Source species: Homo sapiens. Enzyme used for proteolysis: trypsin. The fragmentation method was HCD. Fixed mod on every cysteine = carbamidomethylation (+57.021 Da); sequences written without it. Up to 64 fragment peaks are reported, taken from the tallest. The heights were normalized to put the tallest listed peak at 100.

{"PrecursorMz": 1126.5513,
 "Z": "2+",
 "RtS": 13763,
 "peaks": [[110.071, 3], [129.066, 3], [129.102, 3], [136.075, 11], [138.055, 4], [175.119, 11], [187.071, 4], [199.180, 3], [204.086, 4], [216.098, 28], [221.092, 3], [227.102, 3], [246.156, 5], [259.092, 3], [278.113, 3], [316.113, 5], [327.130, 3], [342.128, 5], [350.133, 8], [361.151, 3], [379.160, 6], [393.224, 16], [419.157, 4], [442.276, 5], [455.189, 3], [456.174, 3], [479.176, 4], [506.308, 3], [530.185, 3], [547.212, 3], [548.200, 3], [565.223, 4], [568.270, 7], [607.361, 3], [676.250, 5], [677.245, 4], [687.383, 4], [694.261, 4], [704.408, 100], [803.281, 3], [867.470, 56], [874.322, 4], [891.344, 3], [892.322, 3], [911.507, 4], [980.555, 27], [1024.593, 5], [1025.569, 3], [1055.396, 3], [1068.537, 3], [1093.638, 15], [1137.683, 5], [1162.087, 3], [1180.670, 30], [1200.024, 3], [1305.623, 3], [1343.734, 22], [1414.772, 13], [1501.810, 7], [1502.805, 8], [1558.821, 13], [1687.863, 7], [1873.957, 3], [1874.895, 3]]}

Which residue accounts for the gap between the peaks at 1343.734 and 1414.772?
The interval measures 71.038 and matches alanine (A), residue mass 71.037.

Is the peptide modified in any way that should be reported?
No modification to report.

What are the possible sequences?
TNYGEEGSAYSLLYPTIFAR
Reliability: high, 99%

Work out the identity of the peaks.
136.075 Imm-Y, 175.119 y1, 187.071 internal-GE, 216.098 b2, 221.092 internal-YG, 246.156 y2, 259.092 internal-EE, 278.113 internal-NY, 316.113 internal-GEE, 350.133 internal-YGE, 361.151 b3-18, 379.160 b3, 393.224 y3, 419.157 b4-17, 479.176 internal-YGEE, 506.308 y4, 547.212 b5-18, 548.200 b5-17, 565.223 b5, 607.361 y5, 676.250 b6-18, 677.245 b6-17, 687.383 y6-17, 694.261 b6, 704.408 y6, 867.470 y7, 891.344 b9-18, 892.322 b9-17, 980.555 y8, 1055.396 b10-17, 1093.638 y9, 1180.670 y10, 1343.734 y11, 1414.772 y12, 1501.810 y13, 1502.805 y13+i, 1558.821 y14, 1687.863 y15

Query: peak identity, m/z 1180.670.
m/z 1180.670: y10, the last 10 residues (SLLYPTIFAR), charge 1+.

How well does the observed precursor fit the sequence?
Theoretical m/z 1126.5471; mass error +3.7 ppm.

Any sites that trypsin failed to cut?
No site was missed.